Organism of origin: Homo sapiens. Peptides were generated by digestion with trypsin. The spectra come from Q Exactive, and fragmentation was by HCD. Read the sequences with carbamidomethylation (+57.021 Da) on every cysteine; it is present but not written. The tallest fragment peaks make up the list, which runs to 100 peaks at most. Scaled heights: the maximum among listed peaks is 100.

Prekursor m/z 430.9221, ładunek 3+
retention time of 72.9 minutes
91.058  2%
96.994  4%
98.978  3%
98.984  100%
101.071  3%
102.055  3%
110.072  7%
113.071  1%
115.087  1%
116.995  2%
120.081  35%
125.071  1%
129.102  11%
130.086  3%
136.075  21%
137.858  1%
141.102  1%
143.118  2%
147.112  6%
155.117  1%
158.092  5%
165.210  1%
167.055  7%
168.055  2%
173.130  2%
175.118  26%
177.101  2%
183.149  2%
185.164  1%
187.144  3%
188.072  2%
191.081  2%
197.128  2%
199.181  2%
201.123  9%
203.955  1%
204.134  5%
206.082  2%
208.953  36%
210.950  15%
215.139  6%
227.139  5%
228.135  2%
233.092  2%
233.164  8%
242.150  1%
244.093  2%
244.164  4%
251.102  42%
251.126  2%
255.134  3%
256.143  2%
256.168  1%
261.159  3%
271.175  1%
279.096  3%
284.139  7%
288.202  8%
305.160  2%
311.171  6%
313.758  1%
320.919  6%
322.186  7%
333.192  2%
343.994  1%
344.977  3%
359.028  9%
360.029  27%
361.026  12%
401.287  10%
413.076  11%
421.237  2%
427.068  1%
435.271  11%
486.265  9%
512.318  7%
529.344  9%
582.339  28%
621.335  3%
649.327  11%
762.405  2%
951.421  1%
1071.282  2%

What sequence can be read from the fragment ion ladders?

Since the precursor at m/z 430.9221 has charge 3+, its neutral mass is 1289.744 Da.

Start at 19.018 (water plus a proton) and follow the y series from the C-terminus:
y1 175.118: +156.100 = R
y2 288.202: +113.084 = L/I
y3 401.287: +113.085 = L/I
y4 529.344: +128.057 = Q
From the last y ion up to MH+: 761.41 = unidentified residues

The b ladder begins at 1.007 (a proton) and is read from the N-terminus:
b2 215.139: +214.132 = maybe L/I + T; order not shown
b4 486.265: +271.126 = maybe D + R; order not shown
b5 649.327: +163.062 = Y
b6 762.405: +113.078 = L/I

Putting the steps together: [214.132][271.126]YLQLLR. This is not a full sequence. L is written for L/I.

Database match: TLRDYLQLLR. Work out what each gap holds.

TL weighs 214.132, for the gap of 214.132.
RD weighs 271.128, for the gap of 271.126.
Total: 1289.746 Da calculated, 1289.744 Da from the precursor.

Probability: 0.99
Peak identities:
* 101.07 = imm(Q)
* 136.08 = imm(Y)
* 158.09 = y1-NH3
* 175.12 = y1
* 187.14 = a2
* 197.13 = b2-H2O
* 215.14 = b2
* 271.18 = y2-NH3
* 288.20 = y2
* 401.29 = y3
* 486.27 = b4
* 512.32 = y4-NH3
* 529.34 = y4
* 621.34 = a5
* 649.33 = b5
* 762.41 = b6